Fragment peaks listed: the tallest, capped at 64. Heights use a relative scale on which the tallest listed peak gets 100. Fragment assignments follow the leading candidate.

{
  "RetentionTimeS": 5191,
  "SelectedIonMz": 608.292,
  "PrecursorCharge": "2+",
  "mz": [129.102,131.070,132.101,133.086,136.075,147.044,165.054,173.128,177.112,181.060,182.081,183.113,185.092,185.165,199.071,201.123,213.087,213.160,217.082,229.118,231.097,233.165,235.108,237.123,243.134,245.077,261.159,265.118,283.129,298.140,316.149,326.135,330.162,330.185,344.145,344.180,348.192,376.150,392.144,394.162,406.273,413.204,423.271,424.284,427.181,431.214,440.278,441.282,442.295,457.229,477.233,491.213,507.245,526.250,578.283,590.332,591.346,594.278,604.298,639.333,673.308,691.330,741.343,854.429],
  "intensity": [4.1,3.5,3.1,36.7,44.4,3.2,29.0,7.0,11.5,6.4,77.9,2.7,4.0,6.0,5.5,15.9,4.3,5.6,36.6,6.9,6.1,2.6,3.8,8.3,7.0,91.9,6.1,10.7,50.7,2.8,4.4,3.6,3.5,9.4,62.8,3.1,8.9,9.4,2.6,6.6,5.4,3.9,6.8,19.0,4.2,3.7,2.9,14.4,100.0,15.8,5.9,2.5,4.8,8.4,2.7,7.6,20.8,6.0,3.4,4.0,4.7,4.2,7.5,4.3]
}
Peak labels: 245.077 -> b2, 182.081 -> y1, 344.145 -> b3, 283.129 -> y2, 136.075 -> imm Y, 217.082 -> a2, 201.123 -> int SL, 457.229 -> b4, 265.118 -> y2-18, 348.192 -> int IFS, 741.343 -> y6-18, 243.134 -> int LE, 173.128 -> int SL-28, 229.118 -> int EV, 394.162 -> y3-18, 261.159 -> int IF, 231.097 -> int ET, 594.278 -> y5-18, 185.165 -> int VI-28, 477.233 -> int FSLE, 213.160 -> int VI, 507.245 -> y4-18, 316.149 -> a3, 213.087 -> int ET-18, 854.429 -> y7-18, 691.330 -> b6, 235.108 -> int FS, 431.214 -> int SLET, 326.135 -> b3-18, 604.298 -> b5, 344.180 -> int LET, 183.113 -> int SL-18, 233.165 -> int IF-28
Assignment: DEVIFSLETY [confident]
Mods: none | Formula: C56H82N10O20 | Bond coverage: 7 of 9 | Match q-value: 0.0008 | Source protein: Asparagine synthetase [glutamine-hydrolyzing] (ASNS, P08243) | Location: 325-334 | Species: Homo sapiens | Neutral mass: 1214.569 Da | Order not fixed by the main ion series: D1-E2, L7-E8

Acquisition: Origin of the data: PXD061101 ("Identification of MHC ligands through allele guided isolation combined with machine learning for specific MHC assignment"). Material from Homo sapiens was analysed. W6/32 immunoprecipitation of MHC class I from CHAPS lysates, TFA elution, split onto C18 Sep-Pak with 5/20/35/50% ACN or sequential elution, C18 desalting; nanoLC (EASY-nLC 1200, C18-AQ, 44 min) on Orbitrap Exploris 480 / Q Exactive, DDA. These are peptides measured without any protease digest. Fragmentation was carried out by HCD.